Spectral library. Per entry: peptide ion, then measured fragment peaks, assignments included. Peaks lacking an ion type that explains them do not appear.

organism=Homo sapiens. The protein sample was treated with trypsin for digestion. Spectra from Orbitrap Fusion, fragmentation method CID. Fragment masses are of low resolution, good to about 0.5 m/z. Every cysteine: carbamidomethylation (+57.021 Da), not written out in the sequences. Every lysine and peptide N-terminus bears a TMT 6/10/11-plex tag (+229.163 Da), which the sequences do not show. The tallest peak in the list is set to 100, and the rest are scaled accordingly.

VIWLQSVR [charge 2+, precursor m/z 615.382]
(301.23, 21) [a1] (329.22, 44) [b1] (442.38, 43) [b2] (489.34, 15) [y4] (628.37, 21) [b3] (741.56, 33) [b4]
(742.54, 12) [b4 13C] (788.46, 44) [y6] (789.47, 21) [y6 13C] (869.56, 29) [b5] (901.62, 100) [y7] (902.48, 27) [y7 13C]
(938.60, 14) [b6-H2O] (956.66, 15) [b6] (1037.65, 15) [b7-H2O] (1055.63, 11) [b7]
ID confidence: high, 99%

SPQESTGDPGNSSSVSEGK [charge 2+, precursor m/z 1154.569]
(433.40, 3) [y2] (649.41, 6) [y4] (671.27, 4) [b4] (835.42, 3) [y6] (916.65, 3) [b7] (922.43, 2) [y7]
(996.41, 4) [y18++] (1009.53, 2) [y8] (1013.55, 3) [b8-H2O] (1031.49, 94) [b8] (1032.48, 49) [b8 13C] (1123.59, 3) [y9]
(1145.50, 4) [precursor-H2O++] (1259.64, 6) [y11-H2O] (1260.63, 7) [y11-NH3] (1261.58, 2) [y11-NH3 13C] (1277.66, 100) [y11] (1278.70, 49) [y11 13C]
(1449.64, 4) [y13] (1450.69, 3) [y13 13C] (1659.78, 2) [b15]
ID confidence: high, 99%

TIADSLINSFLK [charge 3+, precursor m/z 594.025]
(376.26, 40) [y1] (377.19, 7) [y1 13C] (415.91, 5) [b6++] (472.49, 13) [b7++] (489.37, 68) [y2] (490.32, 11) [y2 13C]
(529.46, 5) [b8++] (563.96, 15) [b9-H2O++] (573.02, 26) [b9++] (588.21, 22) [precursor-H2O+++] (636.46, 10) [y3] (637.66, 100) [b10-H2O++]
(646.62, 32) [b10++] (702.97, 39) [b11++] (723.55, 4) [y4] (830.58, 8) [b6] (831.50, 3) [b6 13C] (837.62, 5) [y5]
(943.65, 4) [b7] (944.65, 2) [b7 13C]
ID confidence: high, 99%

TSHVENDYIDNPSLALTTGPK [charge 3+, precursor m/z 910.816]
(376.25, 14) [y1] (473.36, 77) [y2] (474.31, 12) [y2 13C] (530.40, 96) [y3] (531.36, 17) [y3 13C] (631.41, 53) [y4]
(632.40, 16) [y4 13C] (702.65, 17) [b10++] (732.49, 57) [y5] (733.44, 15) [y5 13C] (759.54, 27) [b11++] (842.62, 18) [b13-H2O++]
(845.57, 25) [y6] (846.53, 12) [y6 13C] (851.60, 11) [b13++] (899.16, 89) [b14-H2O++] (916.57, 14) [y7] (943.69, 98) [b15++]
(1000.21, 100) [b16++] (1041.79, 46) [b17-H2O++] (1050.74, 63) [b17++] (1092.27, 77) [b18-H2O++] (1101.28, 36) [b18++] (1120.80, 98) [b19-H2O++]
(1129.85, 74) [b19++] (1517.71, 8) [b11]
ID confidence: high, 99%

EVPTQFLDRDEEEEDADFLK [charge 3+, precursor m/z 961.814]
(359.18, 14) [b1] (376.24, 19) [y1] (636.48, 41) [y3] (637.41, 14) [y3 13C] (716.03, 30) [b10++] (780.15, 36) [b11++]
(822.61, 53) [y5] (823.43, 23) [y5 13C] (845.38, 25) [b12++] (863.17, 31) [y12++] (909.42, 22) [b13++] (931.41, 13) [b6]
(1022.43, 15) [b15-H2O++] (1031.83, 76) [b15++] (1105.59, 16) [y16-H2O++] (1124.69, 100) [b17++] (1159.64, 23) [b8] (1198.50, 19) [b18++]
(1213.79, 32) [y18++] (1263.44, 16) [y19++]
ID confidence: high, 99%